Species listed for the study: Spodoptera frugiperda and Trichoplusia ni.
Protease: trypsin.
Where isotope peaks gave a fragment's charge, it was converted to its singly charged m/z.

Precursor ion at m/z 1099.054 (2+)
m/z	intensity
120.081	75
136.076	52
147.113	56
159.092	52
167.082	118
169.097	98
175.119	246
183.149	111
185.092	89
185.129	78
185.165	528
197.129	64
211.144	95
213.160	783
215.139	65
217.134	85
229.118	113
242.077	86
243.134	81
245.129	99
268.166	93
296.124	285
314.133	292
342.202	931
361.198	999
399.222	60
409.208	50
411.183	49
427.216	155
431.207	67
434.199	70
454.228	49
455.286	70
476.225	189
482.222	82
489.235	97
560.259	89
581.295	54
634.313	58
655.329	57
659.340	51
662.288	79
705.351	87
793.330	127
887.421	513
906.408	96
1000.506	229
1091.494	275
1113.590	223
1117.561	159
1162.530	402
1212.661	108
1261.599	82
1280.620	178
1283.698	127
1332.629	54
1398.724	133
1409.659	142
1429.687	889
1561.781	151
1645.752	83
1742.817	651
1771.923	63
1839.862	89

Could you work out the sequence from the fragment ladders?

The precursor appears at m/z 1099.054 with charge 2+; its neutral mass is 2196.093 Da.

From the C-terminus, the y series, with water plus one proton (19.018) as its origin:
y1 175.119: +156.101 = R
y2 361.198: +186.079 = W
y3 476.225: +115.027 = D
y? 662.288: +186.063 = a gap (could be W, or A + D, or E + G, in either order)
y? 793.330: +131.042 = M
y? 906.408: +113.078 = L/I
y? 1091.494: +185.086 = a gap (could be A + N, or G + Q, in either order)
y? 1162.530: +71.036 = A
y? 1261.599: +99.069 = V
y? 1332.629: +71.030 = A
y? 1429.687: +97.058 = P
y? 1645.752: +216.065 = a gap (could be D + T, or E + S, in either order)
y? 1742.817: +97.065 = P
From the final y ion to the full peptide (MH+): 454.28 = a gap, left open

b ions in order from the N-terminus, measured from a proton (1.007):
b2 213.160: +212.153 = a gap (could be L/I + V, in either order)
b3 342.202: +129.042 = E
b4 455.286: +113.084 = L/I

Together the steps give (212.153 Da)ELP(216.065 Da)PAVA(185.086 Da)LM(186.063 Da)DWR, with each open stretch written as its mass. Read L as L or I.

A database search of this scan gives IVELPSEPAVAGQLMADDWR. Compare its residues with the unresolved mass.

IV weighs 212.152, for the gap of 212.153.
SE weighs 216.075, for the gap of 216.065.
GQ weighs 185.080, for the gap of 185.086.
AD weighs 186.064, for the gap of 186.063.
Calculated mass 2196.089 Da; observed 2196.093 Da.

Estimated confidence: 99%
Assigned peaks:
- W immonium, 159.092
- internal-PS-18, 167.082
- internal-PA, 169.097
- y1, 175.119
- internal-LP-28, 183.149
- internal-PS, 185.092
- a2, 185.165
- internal-LP, 211.144
- b2, 213.160
- internal-EL-28, 215.139
- internal-VE, 229.118
- internal-EL, 243.134
- internal-PAV, 268.166
- internal-PSE-18, 296.124
- internal-PSE, 314.133
- b3, 342.202
- y2, 361.198
- internal-ELPS, 427.216
- b4, 455.286
- y3, 476.225
- internal-PSEPA, 482.222
- internal-PSEPAV, 581.295
- y5, 662.288
- y6, 793.330
- y7, 906.408
- y9, 1091.494
- y10, 1162.530
- y11, 1261.599
- y12, 1332.629
- y13, 1429.687
- y15, 1645.752
- y16, 1742.817